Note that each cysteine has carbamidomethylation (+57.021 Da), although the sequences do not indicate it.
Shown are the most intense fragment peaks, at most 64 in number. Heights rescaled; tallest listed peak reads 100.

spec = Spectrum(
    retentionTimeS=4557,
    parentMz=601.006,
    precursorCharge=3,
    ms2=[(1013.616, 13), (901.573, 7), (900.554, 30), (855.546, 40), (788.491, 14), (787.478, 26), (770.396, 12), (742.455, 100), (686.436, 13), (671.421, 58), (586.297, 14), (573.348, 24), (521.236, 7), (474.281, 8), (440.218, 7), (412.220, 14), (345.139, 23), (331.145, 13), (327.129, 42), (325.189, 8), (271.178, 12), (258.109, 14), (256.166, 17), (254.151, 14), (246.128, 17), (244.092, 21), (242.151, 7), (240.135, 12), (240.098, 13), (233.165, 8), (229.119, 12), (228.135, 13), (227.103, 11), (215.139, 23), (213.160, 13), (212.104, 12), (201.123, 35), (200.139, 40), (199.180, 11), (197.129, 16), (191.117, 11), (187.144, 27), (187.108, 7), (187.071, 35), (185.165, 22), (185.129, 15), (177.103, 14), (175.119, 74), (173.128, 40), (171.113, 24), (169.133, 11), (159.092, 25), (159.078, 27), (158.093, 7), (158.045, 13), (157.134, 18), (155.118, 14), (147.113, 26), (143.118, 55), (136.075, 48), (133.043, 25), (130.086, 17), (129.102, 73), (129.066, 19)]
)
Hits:
1. TAGSRWELIQTALLNK, 90%
Molecular formula: C80H133N23O24
Monoisotopic mass: 1799.9894 Da
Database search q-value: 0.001
Protein's organism: Homo sapiens
Residues whose order the peaks leave open: T1-E7, Q10-N15
Annotated peaks: y1-H2O = 129.102, y1-NH3 = 130.086, y1 = 147.113, Imm-W = 159.092, b3-H2O = 212.104, y7 = 787.478, y8 = 900.554, y9 = 1013.616

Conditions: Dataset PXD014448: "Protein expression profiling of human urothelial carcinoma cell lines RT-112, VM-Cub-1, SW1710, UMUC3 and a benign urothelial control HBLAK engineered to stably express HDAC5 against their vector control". Species: Homo sapiens. Proteins were digested with trypsin. Note that the data were acquired on Q Exactive with HCD fragmentation.